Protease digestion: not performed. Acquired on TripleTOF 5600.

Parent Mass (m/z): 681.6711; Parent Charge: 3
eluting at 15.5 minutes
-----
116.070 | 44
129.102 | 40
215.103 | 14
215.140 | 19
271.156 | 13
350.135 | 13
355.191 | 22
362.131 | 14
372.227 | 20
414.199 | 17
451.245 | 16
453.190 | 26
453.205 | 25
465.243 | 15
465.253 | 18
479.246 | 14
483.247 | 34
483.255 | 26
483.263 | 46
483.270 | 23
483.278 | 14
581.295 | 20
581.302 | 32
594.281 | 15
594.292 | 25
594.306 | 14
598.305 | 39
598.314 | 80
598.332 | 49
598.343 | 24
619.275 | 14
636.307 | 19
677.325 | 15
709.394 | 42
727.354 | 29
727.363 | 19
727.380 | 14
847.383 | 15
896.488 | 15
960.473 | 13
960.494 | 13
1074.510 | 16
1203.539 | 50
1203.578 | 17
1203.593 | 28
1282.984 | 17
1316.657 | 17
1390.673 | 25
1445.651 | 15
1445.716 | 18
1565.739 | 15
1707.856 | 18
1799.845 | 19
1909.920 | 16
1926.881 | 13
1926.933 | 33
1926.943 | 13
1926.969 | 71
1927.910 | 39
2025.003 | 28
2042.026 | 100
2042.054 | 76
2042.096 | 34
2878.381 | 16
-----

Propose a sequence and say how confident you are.
VDM[Oxidation]KEVELNELEPEKQP (99%)

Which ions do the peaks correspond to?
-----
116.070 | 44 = y1
129.102 | 40 = none
215.103 | 14 = b2
215.140 | 19 = none
271.156 | 13 = none
350.135 | 13 = none
355.191 | 22 = y3-17
362.131 | 14 = b3
372.227 | 20 = y3
414.199 | 17 = none
451.245 | 16 = none
453.190 | 26 = none
453.205 | 25 = none
465.243 | 15 = none
465.253 | 18 = none
479.246 | 14 = none
483.247 | 34 = none
483.255 | 26 = y4-18
483.263 | 46 = none
483.270 | 23 = none
483.278 | 14 = none
581.295 | 20 = y5-17
581.302 | 32 = none
594.281 | 15 = none
594.292 | 25 = none
594.306 | 14 = none
598.305 | 39 = none
598.314 | 80 = y5
598.332 | 49 = none
598.343 | 24 = none
619.275 | 14 = b5
636.307 | 19 = none
677.325 | 15 = none
709.394 | 42 = none
727.354 | 29 = none
727.363 | 19 = y6
727.380 | 14 = none
847.383 | 15 = b7
896.488 | 15 = none
960.473 | 13 = b8
960.494 | 13 = none
1074.510 | 16 = b9
1203.539 | 50 = b10
1203.578 | 17 = none
1203.593 | 28 = none
1282.984 | 17 = none
1316.657 | 17 = b11
1390.673 | 25 = none
1445.651 | 15 = none
1445.716 | 18 = none
1565.739 | 15 = none
1707.856 | 18 = none
1799.845 | 19 = b15
1909.920 | 16 = b16-18
1926.881 | 13 = y16-17
1926.933 | 33 = none
1926.943 | 13 = none
1926.969 | 71 = none
1927.910 | 39 = b16
2025.003 | 28 = none
2042.026 | 100 = none
2042.054 | 76 = none
2042.096 | 34 = none
2878.381 | 16 = none
-----

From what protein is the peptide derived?
Amino acid transporter heavy chain SLC3A2 (SLC3A2, P08195), residues 108 to 124.